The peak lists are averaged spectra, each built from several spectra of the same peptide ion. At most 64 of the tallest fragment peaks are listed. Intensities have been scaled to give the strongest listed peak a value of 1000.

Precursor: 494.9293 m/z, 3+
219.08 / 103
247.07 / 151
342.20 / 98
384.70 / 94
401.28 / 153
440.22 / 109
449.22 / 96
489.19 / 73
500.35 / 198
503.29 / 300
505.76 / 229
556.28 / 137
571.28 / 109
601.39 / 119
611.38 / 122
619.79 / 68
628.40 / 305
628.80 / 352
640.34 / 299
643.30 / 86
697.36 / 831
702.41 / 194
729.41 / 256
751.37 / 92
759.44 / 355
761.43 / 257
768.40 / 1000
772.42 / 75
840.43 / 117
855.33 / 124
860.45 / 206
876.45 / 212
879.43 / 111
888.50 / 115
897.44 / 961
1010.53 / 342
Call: LIDMLEAGHTNLR
How sure: confident, 99%
Molecular formula: C63H107N19O20S | Monoisotopic mass: 1481.7660 Da | Matched intensity: 64% | Residues whose order the peaks leave open: T10-R13
Peak labels: 768.40 y7 | 897.44 y8 | 697.36 y6 | 628.80 y11^2+ | 1010.53 y9 | 503.29 y4 | 640.34 y5 | 505.76 y9^2+ | 247.07 internal DM | 879.43 y8-H2O | 571.28 y10^2+ | 440.22 y8-H2O^2+ | 219.08 internal DM-CO | 342.20 b3 | 449.22 y8^2+ | 384.70 y7^2+ | 751.37 y7-NH3 | 489.19 internal DMLE | 619.79 y11-H2O^2+

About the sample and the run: The sample was prepared from Zea mays. Fragmentation was done with CID.